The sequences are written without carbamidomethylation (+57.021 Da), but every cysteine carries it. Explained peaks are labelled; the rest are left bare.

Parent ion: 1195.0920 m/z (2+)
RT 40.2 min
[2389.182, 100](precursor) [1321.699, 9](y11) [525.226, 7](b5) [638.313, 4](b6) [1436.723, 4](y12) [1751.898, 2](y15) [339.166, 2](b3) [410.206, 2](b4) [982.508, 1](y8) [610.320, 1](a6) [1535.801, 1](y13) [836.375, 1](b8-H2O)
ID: (-17.03)-QLNADISEVDPEIVDIIEHEK
Match probability: 90%
PTMs: cyclisation to pyroglutamate on the N-terminus
Theoretical neutral mass: 2388.1697 Da
Precursor mass error: -0.1 ppm
Matched intensity: 100%
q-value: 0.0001
Order taken from the database: Q1-N3, S7-E8, P11-I13, V14-K21

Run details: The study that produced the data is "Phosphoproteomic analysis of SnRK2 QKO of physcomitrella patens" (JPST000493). Sample details: organism: Physcomitrella patens. Cleaved with trypsin. Measured on TripleTOF 5600.